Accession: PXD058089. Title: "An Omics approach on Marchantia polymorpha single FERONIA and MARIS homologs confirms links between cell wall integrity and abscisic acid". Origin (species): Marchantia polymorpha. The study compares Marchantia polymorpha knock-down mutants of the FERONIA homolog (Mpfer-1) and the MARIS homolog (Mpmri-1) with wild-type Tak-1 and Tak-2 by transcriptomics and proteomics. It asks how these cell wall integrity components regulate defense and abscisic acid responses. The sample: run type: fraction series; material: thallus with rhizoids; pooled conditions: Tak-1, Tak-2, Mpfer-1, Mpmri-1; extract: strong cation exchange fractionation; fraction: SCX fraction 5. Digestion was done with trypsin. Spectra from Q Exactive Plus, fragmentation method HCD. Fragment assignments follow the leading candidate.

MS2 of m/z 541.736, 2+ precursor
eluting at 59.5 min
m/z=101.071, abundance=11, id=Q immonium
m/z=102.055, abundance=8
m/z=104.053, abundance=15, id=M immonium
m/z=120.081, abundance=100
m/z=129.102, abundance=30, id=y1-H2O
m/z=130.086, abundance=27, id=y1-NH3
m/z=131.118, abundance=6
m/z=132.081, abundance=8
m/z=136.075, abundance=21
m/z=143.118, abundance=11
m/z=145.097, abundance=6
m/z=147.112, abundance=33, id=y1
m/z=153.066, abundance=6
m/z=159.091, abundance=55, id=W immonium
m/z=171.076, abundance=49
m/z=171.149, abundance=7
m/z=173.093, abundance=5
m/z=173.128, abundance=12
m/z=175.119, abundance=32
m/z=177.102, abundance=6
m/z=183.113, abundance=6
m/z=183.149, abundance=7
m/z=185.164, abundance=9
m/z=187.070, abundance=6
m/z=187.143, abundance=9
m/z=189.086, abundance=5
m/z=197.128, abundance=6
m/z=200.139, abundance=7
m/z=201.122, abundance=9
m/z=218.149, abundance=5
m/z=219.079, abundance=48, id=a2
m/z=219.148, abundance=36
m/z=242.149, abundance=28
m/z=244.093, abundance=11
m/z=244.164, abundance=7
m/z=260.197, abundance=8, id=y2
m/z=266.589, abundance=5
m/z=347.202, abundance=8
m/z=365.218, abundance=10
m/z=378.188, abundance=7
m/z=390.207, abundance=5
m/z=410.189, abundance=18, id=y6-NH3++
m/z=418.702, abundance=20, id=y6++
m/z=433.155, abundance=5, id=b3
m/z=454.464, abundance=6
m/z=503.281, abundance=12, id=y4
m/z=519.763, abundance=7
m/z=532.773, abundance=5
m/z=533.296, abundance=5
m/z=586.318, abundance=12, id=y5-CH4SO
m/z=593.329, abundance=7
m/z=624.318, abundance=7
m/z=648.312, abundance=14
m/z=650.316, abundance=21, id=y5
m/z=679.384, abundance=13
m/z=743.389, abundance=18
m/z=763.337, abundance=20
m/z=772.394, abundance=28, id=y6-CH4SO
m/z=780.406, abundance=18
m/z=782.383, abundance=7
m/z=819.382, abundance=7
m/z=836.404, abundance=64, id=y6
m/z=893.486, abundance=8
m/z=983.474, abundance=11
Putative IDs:
  DMWM[+15.9949]DQIK (prob. 98%)
Mods: oxidation on M4
Formula: C46H71N11O15S2
Cleavages seen: 5 of 7
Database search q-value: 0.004
Taxon: Marchantia polymorpha
Residues the ladder does not order: D1-M2, D5-Q6